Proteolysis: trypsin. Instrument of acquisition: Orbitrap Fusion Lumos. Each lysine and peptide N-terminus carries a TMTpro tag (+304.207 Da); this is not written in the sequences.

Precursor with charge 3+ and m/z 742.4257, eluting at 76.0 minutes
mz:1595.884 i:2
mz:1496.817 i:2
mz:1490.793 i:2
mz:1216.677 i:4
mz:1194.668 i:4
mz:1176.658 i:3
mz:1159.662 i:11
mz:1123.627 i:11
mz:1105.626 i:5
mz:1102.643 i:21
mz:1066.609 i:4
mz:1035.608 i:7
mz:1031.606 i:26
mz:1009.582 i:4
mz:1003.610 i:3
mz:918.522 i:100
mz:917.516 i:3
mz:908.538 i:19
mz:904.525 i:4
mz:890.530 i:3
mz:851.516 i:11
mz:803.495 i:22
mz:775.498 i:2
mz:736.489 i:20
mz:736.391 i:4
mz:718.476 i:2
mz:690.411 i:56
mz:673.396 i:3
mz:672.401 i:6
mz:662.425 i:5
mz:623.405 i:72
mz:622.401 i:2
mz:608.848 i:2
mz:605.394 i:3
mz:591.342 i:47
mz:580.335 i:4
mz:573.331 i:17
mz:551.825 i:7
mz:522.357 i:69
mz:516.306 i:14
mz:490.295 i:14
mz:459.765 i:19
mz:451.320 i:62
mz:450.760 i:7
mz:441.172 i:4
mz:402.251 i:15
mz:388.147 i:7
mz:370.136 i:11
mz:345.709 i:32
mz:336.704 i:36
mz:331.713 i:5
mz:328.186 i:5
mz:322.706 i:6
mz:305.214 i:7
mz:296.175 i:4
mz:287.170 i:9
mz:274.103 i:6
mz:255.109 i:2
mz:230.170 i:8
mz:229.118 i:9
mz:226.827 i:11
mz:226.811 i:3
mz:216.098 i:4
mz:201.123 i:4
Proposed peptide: GQTVLDLAGGTGDLTAK
Est. probability: 0.99
Chemical formula: C84[13C]14H167N21[15N]4O32
Calculated mass: 2224.2560 Da
Share of listed intensity explained: 73%
Bonds covered: 15 of 16
Order taken from the database: G1-Q2
Fragment ions: 201.123 -> int TV, 216.098 -> int GGT, 229.118 -> int LD, 274.103 -> int TGD, 305.214 -> intact tag, 328.186 -> int VLD, 451.320 -> y1, 490.295 -> b2, 522.357 -> y2, 573.331 -> b3-H2O, 591.342 -> b3, 605.394 -> y3-H2O, 623.405 -> y3, 672.401 -> b4-H2O, 690.411 -> b4, 718.476 -> y4-H2O, 736.489 -> y4, 775.498 -> a5, 803.495 -> b5, 851.516 -> y5, 890.530 -> y6-H2O, 908.538 -> y6, 918.522 -> b6, 1003.610 -> a7, 1009.582 -> y7, 1031.606 -> b7, 1066.609 -> y8, 1102.643 -> b8, 1105.626 -> y9-H2O, 1123.627 -> y9, 1159.662 -> b9, 1176.658 -> y10-H2O, 1194.668 -> y10, 1216.677 -> b10